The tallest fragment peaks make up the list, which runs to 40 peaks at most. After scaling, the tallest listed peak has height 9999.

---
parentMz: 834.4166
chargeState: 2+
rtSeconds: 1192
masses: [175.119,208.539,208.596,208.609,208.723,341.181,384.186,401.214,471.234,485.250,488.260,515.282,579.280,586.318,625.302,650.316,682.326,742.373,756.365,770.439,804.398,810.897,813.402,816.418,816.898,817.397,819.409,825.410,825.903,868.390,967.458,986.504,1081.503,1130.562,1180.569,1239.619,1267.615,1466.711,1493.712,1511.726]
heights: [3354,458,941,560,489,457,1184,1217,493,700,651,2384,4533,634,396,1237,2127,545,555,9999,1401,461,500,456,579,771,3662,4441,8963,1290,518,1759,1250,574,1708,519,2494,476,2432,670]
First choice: SPFRVNVGEGSHPER
How sure: 0.99
Elemental formula: C71H110N24O23
Calculated mass: 1666.8176 Da
Mass error: +0.6 ppm
Share of listed intensity explained: 54%
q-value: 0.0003
From protein: Filamin-C (FLNC, Q14315)
Location: 752-766
Taxon: Homo sapiens
Precursor neutral mass: 1666.819 Da
Residues the ladder does not order: S1-P2, F3-R4, G8-E9, P13-E14
Identified fragments: y1 (175.119) | y3-NH3 (384.186) | y3 (401.214) | b4-NH3 (471.234) | b4 (488.260) | y5 (625.302) | y6 (682.326) | y13++ (742.373) | p-H2O++ (825.410) | p-NH3++ (825.903) | y8 (868.390) | y9 (967.458) | b9 (986.504) | y10 (1081.503) | b11 (1130.562) | y11 (1180.569) | a12 (1239.619) | b12 (1267.615) | y13-NH3 (1466.711) | b14 (1493.712)

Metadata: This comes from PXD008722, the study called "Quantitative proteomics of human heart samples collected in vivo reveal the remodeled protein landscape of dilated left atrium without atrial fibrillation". The sample was taken from Homo sapiens. Sample conditions: material: right atrium biopsy; clinical group: mitral valve regurgitation; fraction: 10. The proteins had been digested by trypsin. The instrument in this experiment was Q Exactive; ions were fragmented by HCD.